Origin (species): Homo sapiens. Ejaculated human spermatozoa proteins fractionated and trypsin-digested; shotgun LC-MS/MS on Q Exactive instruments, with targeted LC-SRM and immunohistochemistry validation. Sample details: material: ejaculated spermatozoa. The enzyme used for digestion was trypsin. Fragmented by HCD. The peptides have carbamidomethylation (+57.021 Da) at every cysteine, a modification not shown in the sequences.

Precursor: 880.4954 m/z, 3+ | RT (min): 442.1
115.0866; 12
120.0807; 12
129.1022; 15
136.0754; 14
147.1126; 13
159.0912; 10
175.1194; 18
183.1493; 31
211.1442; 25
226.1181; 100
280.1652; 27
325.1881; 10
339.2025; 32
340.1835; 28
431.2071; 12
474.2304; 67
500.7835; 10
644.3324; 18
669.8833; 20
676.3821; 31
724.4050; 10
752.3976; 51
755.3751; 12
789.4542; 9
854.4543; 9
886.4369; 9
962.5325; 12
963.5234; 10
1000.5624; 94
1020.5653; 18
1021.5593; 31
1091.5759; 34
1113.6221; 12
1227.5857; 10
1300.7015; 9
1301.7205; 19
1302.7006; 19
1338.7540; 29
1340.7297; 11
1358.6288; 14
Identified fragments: 147.11 -> y1+, 676.38 -> y5+, 1000.56 -> y8+, 500.78 -> y8++, 1338.75 -> y11+, 669.88 -> y11++, 752.40 -> b6+, 962.53 -> b8+, 1091.58 -> b9+, 1301.72 -> b11+, 129.10 -> y1-H2O+, 474.23 -> b4-H2O+, 724.41 -> a6+, 183.15 -> int IP-CO, 211.14 -> int IP, 226.12 -> int PQ, 325.19 -> int IPN, 339.20 -> int LPQ, 340.18 -> int PLE, 431.21 -> int PFW, 120.08 -> Imm-F, 159.09 -> Imm-W
Best hit: KFDTFIPLEPLPQIPNLPFWVK [90%]
Share of listed intensity explained: 72%
Bond coverage: 7 of 21
Organism: Homo sapiens
Observed mass: 2638.464 Da
Residues whose order the peaks leave open: K1-I6, P7-L8, P10-L11, P12-I14, P15-L17, P18-V21